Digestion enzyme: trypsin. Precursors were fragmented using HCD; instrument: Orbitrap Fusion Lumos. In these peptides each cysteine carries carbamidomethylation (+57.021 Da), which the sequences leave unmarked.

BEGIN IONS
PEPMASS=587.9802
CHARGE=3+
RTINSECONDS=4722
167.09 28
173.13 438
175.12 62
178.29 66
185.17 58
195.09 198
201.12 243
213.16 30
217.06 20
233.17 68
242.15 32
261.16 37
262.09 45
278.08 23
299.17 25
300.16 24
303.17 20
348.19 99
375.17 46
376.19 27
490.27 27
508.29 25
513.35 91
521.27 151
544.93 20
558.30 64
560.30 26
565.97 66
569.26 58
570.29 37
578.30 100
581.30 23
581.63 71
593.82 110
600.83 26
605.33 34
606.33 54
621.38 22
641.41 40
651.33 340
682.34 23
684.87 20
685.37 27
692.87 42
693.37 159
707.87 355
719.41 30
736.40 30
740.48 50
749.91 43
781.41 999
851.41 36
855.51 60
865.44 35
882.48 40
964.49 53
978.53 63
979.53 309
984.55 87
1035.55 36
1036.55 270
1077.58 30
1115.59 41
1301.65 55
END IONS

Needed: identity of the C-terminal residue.
The residue is arginine (R).

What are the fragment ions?
a2 173.13
y1 175.12
b2 201.12
internal LF-CO 233.17
internal LF 261.16
internal LDA 300.16
b3 348.19
internal FLD 376.19
y4 513.35
y13^3 521.27
y9^2 558.30
y10^2 593.82
y5 641.41
y11^2 651.33
y12^2 707.87
y6 740.48
y13^2 781.41
y7 855.51
y8 984.55
y9 1115.59
y11 1301.65

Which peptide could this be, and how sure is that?
SLFLDAMEDVQPLKR, 99%